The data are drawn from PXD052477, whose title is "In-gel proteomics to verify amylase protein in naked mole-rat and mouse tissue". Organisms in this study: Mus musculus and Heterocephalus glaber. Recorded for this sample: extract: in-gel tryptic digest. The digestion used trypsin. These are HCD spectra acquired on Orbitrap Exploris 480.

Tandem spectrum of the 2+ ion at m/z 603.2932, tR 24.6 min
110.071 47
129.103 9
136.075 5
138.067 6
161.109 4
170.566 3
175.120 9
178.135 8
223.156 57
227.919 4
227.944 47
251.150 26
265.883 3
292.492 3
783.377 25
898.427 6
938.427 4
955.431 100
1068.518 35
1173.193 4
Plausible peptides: {"HIGDGC[Propionamide]YLTR": "less likely"}
Marked peaks:
175.120,y1
783.377,y6
955.431,y8
1068.518,y9
251.150,b2
223.156,a2
110.071,immonium H
136.075,immonium Y